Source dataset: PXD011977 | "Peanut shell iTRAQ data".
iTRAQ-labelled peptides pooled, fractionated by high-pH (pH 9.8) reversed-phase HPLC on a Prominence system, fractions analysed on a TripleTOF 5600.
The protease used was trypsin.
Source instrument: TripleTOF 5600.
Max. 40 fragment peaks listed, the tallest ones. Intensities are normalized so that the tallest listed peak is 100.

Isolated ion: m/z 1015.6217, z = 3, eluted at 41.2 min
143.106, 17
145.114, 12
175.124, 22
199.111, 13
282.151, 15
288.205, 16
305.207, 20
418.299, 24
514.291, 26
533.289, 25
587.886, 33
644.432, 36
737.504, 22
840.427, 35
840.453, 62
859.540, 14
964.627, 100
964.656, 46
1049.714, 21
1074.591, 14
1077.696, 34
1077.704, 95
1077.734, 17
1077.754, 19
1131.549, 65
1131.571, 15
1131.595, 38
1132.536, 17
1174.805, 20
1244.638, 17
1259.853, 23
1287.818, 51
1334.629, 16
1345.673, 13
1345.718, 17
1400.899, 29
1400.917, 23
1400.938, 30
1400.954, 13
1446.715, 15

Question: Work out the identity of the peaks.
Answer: 288.21 y_2; 514.29 y_4; 840.45 y_7; 1131.57 y_10; 1244.64 y_11; 1345.72 y_12; 737.50 b_1; 964.63 b_3; 1077.73 b_4; 587.89 b_5++; 644.43 b_6++; 1400.94 b_7

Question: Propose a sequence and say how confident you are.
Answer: (itraq8)-K(itraq8)LNLPILPTTTIGSFPQTPELR, almost certain, 99%